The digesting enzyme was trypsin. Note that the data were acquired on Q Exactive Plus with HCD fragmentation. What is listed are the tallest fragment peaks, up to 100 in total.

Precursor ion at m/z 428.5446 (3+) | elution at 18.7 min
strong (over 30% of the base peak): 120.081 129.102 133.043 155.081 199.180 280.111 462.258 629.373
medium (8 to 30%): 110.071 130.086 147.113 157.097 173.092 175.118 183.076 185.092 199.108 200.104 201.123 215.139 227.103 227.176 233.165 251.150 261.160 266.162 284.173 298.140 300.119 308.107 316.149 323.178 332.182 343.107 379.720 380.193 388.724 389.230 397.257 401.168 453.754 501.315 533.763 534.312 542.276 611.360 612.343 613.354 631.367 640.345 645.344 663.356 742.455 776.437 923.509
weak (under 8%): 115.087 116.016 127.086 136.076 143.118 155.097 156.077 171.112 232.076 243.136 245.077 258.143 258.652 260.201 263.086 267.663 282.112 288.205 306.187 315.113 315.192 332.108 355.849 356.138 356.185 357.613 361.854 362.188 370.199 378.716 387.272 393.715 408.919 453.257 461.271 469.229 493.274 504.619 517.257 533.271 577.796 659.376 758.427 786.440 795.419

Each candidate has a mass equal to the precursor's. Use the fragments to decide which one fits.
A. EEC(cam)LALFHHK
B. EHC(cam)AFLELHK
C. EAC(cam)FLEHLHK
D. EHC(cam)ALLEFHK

C - EAC(cam)FLEHLHK. b and y ions matched: 3 for A, 5 for B, 13 for C and 4 for D.

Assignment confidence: 99%
Assignments:
147.113: y1
284.173: y2
397.257: y3
534.312: y4
267.663: y4 2+
663.356: y5
332.182: y5 2+
776.437: y6
388.724: y6 2+
923.509: y7
462.258: y7 2+
542.276: y8 2+
361.854: y8 3+
577.796: y9 2+
129.102: y1-H2O
130.086: y1-NH3
266.162: y2-H2O
645.344: y5-H2O
323.178: y5-H2O 2+
758.427: y6-H2O
379.720: y6-H2O 2+
453.257: y7-H2O 2+
453.754: y7-NH3 2+
533.271: y8-H2O 2+
533.763: y8-NH3 2+
183.076: b2-H2O
343.107: b3-H2O
173.092: a2
380.193: internal-LEH
493.274: internal-LEHL
110.071: imm. H
120.081: imm. F
133.043: imm. C(cam)
362.188: y8 3+ isotope